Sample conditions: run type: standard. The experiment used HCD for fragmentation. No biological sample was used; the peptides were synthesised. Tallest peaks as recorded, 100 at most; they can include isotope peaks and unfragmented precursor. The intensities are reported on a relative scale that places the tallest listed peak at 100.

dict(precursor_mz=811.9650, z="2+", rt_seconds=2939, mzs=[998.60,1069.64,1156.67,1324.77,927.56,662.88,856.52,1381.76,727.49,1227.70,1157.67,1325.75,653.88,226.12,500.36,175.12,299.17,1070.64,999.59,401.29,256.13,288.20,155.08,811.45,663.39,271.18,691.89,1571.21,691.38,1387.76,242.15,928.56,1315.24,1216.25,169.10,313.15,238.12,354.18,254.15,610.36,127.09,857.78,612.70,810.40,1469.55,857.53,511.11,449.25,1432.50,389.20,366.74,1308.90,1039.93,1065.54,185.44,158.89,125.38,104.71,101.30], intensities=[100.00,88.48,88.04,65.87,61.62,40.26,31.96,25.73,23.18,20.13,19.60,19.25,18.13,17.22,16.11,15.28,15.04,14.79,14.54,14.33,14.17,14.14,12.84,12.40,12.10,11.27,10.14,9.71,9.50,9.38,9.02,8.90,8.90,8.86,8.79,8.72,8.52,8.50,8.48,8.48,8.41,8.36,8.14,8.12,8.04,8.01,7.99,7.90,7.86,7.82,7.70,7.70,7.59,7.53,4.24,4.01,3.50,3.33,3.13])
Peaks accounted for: y_1 175.12, y_2 288.20, y_3 401.29, y_4 500.36, y_6 727.49, y_7 856.52, y_8 927.56, y_9 998.60, y_10 1069.64, y_11 1156.67, y_12 1227.70, y_13 1324.77, y_13²⁺ 662.88, y_14 1381.76, y_14²⁺ 691.38, b_3 242.15, b_4 299.17, y_2-NH3 271.18, y_13-H2O²⁺ 653.88, b_6-H2O 449.25, GP-CO internal 127.09, GP internal 155.08, PA internal 169.10, GPA internal 226.12, PAS-H2O internal 238.12, PAS internal 256.13, y_13²⁺ M+1 663.39, y_7 M+1 857.53, y_8 M+1 928.56, y_9 M+1 999.59, y_10 M+1 1070.64, y_11 M+1 1157.67
First choice: GALGPASAAAENLVLLR (0.99)
Mods: none
Elemental formula: C71H123N21O22
Monoisotopic mass: 1621.9152 Da
Mass error: +0.2 ppm
Cleavages seen: 13 of 16
Measured neutral mass: 1621.915 Da
Residues whose order the peaks leave open: G1-L3, N12-L13